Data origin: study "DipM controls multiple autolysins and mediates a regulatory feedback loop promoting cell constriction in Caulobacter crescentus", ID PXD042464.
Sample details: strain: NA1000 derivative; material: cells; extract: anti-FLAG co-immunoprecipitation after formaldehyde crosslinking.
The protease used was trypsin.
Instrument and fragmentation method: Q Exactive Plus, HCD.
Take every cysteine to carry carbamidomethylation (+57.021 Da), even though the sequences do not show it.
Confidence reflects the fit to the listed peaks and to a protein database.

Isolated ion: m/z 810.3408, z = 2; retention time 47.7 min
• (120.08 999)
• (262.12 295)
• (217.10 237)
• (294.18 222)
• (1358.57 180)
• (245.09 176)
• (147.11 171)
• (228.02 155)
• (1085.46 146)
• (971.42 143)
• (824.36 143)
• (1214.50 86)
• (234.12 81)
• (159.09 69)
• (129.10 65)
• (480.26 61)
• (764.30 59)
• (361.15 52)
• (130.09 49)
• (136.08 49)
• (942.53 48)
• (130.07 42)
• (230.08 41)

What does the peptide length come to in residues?
The peptide is 13 residues long.

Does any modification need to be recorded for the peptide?
Modifications to report: none.

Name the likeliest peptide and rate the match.
FNGSENFNDDWFK
Confidence in the match: 99%

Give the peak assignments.
  120.08 immonium F
  262.12 b(2)
  294.18 y(2)
  1358.57 y(11)
  245.09 b(2)-NH3
  147.11 y(1)
  1085.46 y(8)
  971.42 y(7)
  824.36 y(6)
  1214.50 y(9)
  234.12 a(2)
  159.09 immonium W
  129.10 y(1)-H2O
  480.26 y(3)
  130.09 y(1)-NH3
  230.08 internal ND

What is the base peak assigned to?
m/z 120.08 is labelled immonium F, which refers to the immonium ion of phenylalanine.

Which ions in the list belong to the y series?
y1, y2, y3, y6, y7, y8, y9 and y11.

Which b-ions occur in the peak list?
b2.